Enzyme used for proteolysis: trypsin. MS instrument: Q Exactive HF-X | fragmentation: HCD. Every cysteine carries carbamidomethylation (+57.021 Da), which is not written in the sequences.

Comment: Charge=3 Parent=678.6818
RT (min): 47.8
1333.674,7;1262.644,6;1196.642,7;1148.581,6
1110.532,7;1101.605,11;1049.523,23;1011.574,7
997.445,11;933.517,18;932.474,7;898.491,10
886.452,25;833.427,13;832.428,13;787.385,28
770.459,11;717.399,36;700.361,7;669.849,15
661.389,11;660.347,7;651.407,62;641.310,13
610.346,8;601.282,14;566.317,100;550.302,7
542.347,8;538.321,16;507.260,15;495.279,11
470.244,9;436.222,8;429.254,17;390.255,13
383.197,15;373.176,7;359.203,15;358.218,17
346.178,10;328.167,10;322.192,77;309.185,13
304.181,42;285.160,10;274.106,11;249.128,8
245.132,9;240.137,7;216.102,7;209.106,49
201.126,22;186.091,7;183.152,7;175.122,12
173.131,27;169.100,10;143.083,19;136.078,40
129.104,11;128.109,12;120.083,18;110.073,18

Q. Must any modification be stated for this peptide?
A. Modifications to report: none.

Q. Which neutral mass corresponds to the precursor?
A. With 1.00728 as the proton mass, (m/z − 1.00728) × 3 = 2033.024 Da.

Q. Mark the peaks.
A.
mz,ion
470.244,y4
601.282,y5
700.361,y6
787.385,y7
886.452,y8
1049.523,y9
1148.581,y10
1262.644,y11
1333.674,y12
201.126,b2
373.176,b4
129.104,y1-H2O
240.137,b3-H2O
173.131,a2
274.106,TGD internal
285.160,ANV internal
110.073,imm(H)
136.078,imm(Y)

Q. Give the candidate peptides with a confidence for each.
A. VTGDLSQANVYVSVMGHEK
Estimated confidence: 0.99
Likely co-fragmented peptide: KLTEQGIYPAVDPLASSSR/3 at m/z 678.04, with y1 175.122, y4 436.222, y5 507.260, y7 717.399, y8 832.428, b8 933.517, b10 1101.605